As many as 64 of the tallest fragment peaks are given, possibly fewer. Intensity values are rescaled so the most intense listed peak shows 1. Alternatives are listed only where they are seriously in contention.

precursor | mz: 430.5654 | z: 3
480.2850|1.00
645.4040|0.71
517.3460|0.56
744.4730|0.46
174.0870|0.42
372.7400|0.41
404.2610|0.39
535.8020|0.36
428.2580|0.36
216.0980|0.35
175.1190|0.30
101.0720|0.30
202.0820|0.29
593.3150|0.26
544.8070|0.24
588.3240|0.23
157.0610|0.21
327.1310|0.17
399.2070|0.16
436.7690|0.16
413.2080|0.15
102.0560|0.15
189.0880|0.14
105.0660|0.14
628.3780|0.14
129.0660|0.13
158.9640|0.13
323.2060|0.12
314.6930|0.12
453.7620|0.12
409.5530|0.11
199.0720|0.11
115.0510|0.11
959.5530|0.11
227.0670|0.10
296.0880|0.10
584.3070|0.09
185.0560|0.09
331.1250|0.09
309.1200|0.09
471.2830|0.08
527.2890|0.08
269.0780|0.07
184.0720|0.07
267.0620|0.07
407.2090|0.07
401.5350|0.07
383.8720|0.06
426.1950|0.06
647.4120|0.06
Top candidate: NSESQVQLTKR
Probability correct: 99%
Formula: C52H92N18O20
Intensity explained: 71%
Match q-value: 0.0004
Measured neutral mass: 1288.674 Da
Fragment assignments: 101.0720 is Imm-Q | 102.0560 is Imm-E | 174.0870 is a2 | 175.1190 is y1 | 184.0720 is b2-H2O | 185.0560 is b2-NH3 | 202.0820 is b2 | 216.0980 is int(SQ) | 314.6930 is y5-NH3²⁺ | 323.2060 is y5²⁺ | 331.1250 is b3 | 372.7400 is y6²⁺ | 404.2610 is y3 | 428.2580 is y7-NH3²⁺ | 436.7690 is y7²⁺ | 471.2830 is y8-H2O²⁺ | 480.2850 is y8²⁺ | 517.3460 is y4 | 535.8020 is y9-H2O²⁺ | 544.8070 is y9²⁺ | 588.3240 is y10²⁺ | 628.3780 is y5-NH3 | 645.4040 is y5 | 744.4730 is y6

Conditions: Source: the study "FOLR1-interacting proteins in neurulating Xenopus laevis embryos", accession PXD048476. Organism(s): Xenopus laevis. Enzyme: trypsin. Tandem mass spectra were obtained on Q Exactive.